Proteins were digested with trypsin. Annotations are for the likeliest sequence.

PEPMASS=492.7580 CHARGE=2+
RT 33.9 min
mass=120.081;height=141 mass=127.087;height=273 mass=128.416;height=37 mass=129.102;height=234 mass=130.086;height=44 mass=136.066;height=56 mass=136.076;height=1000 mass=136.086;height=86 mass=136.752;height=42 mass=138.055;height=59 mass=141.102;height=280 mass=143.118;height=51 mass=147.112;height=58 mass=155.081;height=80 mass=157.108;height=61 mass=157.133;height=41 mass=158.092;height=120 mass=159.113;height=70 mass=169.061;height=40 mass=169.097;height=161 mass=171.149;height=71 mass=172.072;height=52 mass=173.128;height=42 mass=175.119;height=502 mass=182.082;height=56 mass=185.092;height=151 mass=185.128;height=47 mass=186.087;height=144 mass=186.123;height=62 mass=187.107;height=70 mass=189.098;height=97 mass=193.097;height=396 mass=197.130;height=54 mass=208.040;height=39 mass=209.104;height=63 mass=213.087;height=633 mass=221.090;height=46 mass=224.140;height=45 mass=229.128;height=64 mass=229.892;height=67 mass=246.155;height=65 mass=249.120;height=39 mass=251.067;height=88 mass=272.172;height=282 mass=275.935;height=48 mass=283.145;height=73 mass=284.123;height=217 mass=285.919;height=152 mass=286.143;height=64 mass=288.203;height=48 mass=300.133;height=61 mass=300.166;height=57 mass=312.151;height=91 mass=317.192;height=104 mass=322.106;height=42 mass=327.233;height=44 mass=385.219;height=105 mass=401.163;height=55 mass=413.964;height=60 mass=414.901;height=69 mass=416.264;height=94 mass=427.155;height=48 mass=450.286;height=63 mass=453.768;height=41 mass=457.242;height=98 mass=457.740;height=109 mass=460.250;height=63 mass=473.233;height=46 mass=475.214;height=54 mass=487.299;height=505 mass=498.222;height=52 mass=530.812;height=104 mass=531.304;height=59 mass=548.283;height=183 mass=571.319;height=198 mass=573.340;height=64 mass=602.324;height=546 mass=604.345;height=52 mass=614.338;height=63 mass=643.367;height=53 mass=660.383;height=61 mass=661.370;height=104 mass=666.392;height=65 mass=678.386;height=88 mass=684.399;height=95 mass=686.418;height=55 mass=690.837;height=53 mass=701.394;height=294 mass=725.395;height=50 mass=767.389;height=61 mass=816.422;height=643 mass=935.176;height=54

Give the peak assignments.
816.422: y(8), 602.324: y(6), 487.299: y(5), 175.119: y(1), 701.394: y(7), 141.102: a(2), 284.123: b(3), 169.097: b(2), 158.092: y(1)-NH3, 457.740: y(9)^2+ isotope, 317.192: y(3), 457.242: y(9)^2+, 416.264: y(4), 246.155: y(2), 229.128: y(2)-NH3, 157.108: y(1)-H2O, 300.166: y(3)-NH3, 498.222: b(5)

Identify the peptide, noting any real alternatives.
* APDVDAVAAR [high, 99%]

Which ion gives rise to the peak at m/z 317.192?
The peak at m/z 317.192 is the ion y(3), which here means the last 3 residues (AAR), charge 1+.

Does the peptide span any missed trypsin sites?
No missed cleavages.

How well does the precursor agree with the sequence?
Computed m/z 492.7591, giving -2.2 ppm error.